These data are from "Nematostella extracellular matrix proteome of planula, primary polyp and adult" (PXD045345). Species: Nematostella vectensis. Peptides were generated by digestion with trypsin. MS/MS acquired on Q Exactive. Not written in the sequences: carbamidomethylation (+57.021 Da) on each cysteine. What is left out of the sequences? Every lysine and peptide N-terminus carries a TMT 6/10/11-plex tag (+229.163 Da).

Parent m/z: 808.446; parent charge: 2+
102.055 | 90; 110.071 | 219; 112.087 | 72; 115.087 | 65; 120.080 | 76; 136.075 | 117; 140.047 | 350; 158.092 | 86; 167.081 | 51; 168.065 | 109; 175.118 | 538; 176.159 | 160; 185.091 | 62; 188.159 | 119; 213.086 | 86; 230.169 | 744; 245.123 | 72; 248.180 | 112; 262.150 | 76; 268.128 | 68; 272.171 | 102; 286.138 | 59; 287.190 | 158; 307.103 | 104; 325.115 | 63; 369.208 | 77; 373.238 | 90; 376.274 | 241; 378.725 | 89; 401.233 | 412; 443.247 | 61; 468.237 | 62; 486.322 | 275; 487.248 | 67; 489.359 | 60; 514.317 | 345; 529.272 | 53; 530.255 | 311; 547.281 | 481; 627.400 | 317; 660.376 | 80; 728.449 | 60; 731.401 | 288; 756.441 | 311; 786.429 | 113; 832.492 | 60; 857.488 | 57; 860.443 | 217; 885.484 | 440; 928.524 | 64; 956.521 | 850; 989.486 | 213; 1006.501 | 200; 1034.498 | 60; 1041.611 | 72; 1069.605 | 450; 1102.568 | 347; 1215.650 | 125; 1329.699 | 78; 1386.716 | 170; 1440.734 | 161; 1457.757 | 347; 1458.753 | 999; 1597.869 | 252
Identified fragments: 175.118 [y1]; 262.150 [y2]; 547.281 [y5]; 731.401 [y7]; 860.443 [y8]; 989.486 [y9]; 1102.568 [y10]; 1215.650 [y11]; 1329.699 [y12]; 287.190 [b1]; 401.233 [b2]; 514.317 [b3]; 627.400 [b4]; 756.441 [b5]; 885.484 [b6]; 956.521 [b7]; 1069.605 [b8]; 158.092 [y1-NH3]; 245.123 [y2-NH3]; 529.272 [y5-H2O]; 530.255 [y5-NH3]; 373.238 [a2]; 486.322 [a3]; 728.449 [a5]; 857.488 [a6]; 928.524 [a7]; 1041.611 [a8]; 167.081 [int PS-H2O]; 185.091 [int PS]; 268.128 [int PST-H2O]; 286.138 [int PST]; 102.055 [immonium E]; 112.087 [immonium R-NH3]; 230.169 [whole tag]
Peptide call: GNILEEAIPSTSR - 0.99
Modifications: only the fixed ones | Theoretical neutral mass: 1614.8780 Da | Intensity explained: 62% | Cleavages seen: 10 of 12 | From protein: Signal-induced proliferation-associated 1-like protein 2 (NEMVEDRAFT_v1g99556, A7S022) | Protein positions: 56-68 | Organism: Nematostella vectensis | Order taken from the database: P9-T11